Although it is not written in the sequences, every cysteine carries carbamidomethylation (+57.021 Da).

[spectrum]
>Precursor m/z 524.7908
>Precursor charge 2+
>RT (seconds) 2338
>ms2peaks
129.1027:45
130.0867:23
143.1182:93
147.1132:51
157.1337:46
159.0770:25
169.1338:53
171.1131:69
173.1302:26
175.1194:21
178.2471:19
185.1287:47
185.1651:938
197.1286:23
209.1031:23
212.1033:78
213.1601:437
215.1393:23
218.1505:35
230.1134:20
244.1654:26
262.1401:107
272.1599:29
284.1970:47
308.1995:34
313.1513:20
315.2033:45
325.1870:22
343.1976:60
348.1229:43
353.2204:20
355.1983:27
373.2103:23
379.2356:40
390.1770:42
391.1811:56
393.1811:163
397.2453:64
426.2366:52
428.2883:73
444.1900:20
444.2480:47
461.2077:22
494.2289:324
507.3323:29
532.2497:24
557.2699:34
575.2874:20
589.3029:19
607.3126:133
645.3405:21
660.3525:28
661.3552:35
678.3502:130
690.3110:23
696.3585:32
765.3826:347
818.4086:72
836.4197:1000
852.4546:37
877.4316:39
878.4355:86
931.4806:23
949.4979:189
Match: VLASAITMDK - almost certain
Modified residues: none
Formula: C45H81N11O15S
Monoisotopic mass: 1047.5634 Da
Mass error: +3.4 ppm
Matched intensity: 77%
Residues the ladder does not order: none
Ions assigned: 836.4197 y8, 185.1651 a2, 213.1601 b2, 765.3826 y7, 494.2289 y4, 949.4979 y9, 393.1811 y3, 607.3126 y5, 678.3502 y6, 262.1401 y2, 212.1033 internal ASA-18, 818.4086 y8-18, 343.1976 internal LASA, 147.1132 y1, 185.1287 internal LA, 284.1970 b3, 157.1337 internal LA-28, 129.1027 y1-18, 348.1229 internal TMD, 272.1599 internal LAS, 159.0770 internal AS, 373.2103 internal SAIT, 197.1286 internal IT-18, 215.1393 internal IT, 130.0867 y1-17, 461.2077 internal ITMD, 230.1134 internal ASA, 353.2204 b4-18, 589.3029 y5-18

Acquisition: Species of origin: Moorella thermoacetica ATCC 39073. Sample details: strain: ATCC 39073. Protein cleavage by trypsin. Data were collected with HCD fragmentation on Orbitrap Fusion Lumos.